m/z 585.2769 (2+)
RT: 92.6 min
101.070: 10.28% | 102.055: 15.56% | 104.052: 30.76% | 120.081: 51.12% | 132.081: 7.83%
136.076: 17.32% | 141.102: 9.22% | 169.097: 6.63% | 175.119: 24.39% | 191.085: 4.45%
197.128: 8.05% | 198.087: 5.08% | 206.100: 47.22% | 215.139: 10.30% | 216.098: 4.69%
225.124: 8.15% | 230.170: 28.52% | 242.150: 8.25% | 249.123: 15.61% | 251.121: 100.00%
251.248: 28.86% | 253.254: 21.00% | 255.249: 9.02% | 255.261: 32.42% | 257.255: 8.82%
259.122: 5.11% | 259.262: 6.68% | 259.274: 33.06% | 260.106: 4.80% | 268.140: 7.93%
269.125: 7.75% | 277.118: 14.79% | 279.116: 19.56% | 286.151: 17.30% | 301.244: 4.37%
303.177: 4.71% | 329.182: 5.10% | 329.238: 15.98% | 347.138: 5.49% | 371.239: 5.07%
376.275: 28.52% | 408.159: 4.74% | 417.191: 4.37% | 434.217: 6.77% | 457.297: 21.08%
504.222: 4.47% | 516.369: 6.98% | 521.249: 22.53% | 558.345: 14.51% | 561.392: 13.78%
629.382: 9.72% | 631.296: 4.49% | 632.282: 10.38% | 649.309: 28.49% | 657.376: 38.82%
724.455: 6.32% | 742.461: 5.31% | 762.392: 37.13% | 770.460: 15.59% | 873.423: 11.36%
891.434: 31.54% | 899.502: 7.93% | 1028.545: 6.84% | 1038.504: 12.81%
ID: MFELQSMQR
Probability correct: 0.99
Competing matches: none
PTMs: none; Elemental formula: C49H80N14O15S2; Theoretical neutral mass: 1168.5369 Da; Backbone bonds with an ion: 6 of 8; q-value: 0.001; Source protein: Arachidonate 5-lipoxygenase (MGAL_10B037563, A0A8B6EVT8); Species: Mytilus galloprovincialis; Observed mass: 1168.539 Da; Order not shown by the fragments: L4-S6
Ions assigned: 101.070 (immonium Q), 102.055 (immonium E), 104.052 (immonium M), 120.081 (immonium F), 175.119 (y1), 198.087 (internal QS-H2O), 216.098 (internal QS), 242.150 (internal LQ), 249.123 (internal FE-CO), 251.121 (a2), 260.106 (internal MQ), 277.118 (internal FE), 279.116 (b2), 286.151 (y2-NH3), 303.177 (y2), 329.182 (internal LQS), 347.138 (internal QSM), 408.159 (b3), 417.191 (y3-NH3), 434.217 (y3), 504.222 (y4-NH3), 631.296 (b5-H2O), 762.392 (y6), 873.423 (y7-H2O), 891.434 (y7), 1038.504 (y8)

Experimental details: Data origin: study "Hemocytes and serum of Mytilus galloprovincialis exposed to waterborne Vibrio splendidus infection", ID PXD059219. The sample was taken from Mytilus galloprovincialis. Conditions of this sample: run type: fraction series; material: hemocytes; tmt mix: 5 control and 5 Vibrio splendidus infected pools; fraction: high pH fraction 4. Peptides were generated by digestion with trypsin. The mass spectrometer was LTQ Orbitrap Elite.